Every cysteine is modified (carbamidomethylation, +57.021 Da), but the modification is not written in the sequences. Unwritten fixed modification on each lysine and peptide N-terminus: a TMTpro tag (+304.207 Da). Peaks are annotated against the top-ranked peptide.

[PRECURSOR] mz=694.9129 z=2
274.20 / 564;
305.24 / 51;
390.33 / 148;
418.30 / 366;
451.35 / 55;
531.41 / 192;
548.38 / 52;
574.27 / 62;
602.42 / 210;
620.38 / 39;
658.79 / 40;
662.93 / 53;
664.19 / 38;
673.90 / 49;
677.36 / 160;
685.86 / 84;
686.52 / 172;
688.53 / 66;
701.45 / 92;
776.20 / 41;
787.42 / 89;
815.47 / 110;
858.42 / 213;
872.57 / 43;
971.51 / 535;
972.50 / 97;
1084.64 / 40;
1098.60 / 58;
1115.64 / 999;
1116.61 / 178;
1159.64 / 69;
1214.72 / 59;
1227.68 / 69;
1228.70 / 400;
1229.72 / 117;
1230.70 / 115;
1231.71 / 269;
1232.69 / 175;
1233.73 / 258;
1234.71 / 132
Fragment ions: 274.20 [y2 +VR], 574.27 [y5 +GQD], 688.53 [y6 +N], 787.42 [y7 +V], 858.42 [y8 +A], 971.51 [y9 +L], 418.30 [b1 +I], 531.41 [b2 +L], 602.42 [b3 +A], 701.45 [b4 +V], 815.47 [b5 +N], 872.57 [b6 +G], 1115.64 [b8 +QD], 1214.72 [b9 +V], 1098.60 [b8-17], 390.33 [a1], 685.86 [prec-18^2], 972.50 [y9 isotope], 1116.61 [b8 isotope]
Candidate: ILAVNGQDVR, 99%
Elemental formula: C54[13C]7H106N16[15N]2O18
Precursor mass error: +0.3 ppm
Bond coverage: 8 of 9
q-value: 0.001
Protein match: Protein scribble homolog (SCRIB, Q14160)
Position in protein: 1058-1067
Taxon: Homo sapiens
Order not fixed by the main ion series: Q7-D8

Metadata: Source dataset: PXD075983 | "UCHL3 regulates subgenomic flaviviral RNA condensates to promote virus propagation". This sample is of Homo sapiens origin. The study asks which host proteins associate with Zika virus subgenomic flaviviral RNA (sfRNA) during infection. HEK293 cells expressing a BoxB-tagged sfRNA or a control RNA motif together with the BASU biotin ligase were infected with Zika virus or mock-infected, and biotinylated proteins were captured on streptavidin and quantified by isobaric-labelled LC-MS/MS. Biotin-labelled proteins captured on streptavidin magnetic beads, eluted by boiling, digested, TMT labelled, peptides fractionated; LC-MS/MS on Q Exactive Orbitrap. Sample conditions: strain: HEK293; material: streptavidin pulldown of cell lysate; extract: biotinylated proteins (BASU proximity labelling, streptavidin enrichment); mixed conditions: ZIKV sfRNA-BoxB or control RNA motif, Zika virus or mock infection. Proteins were cut into peptides with trypsin. The measurements used Q Exactive HF as the mass spectrometer and CID for fragmentation. Fragments were measured at unit resolution, so match them within 0.5 m/z.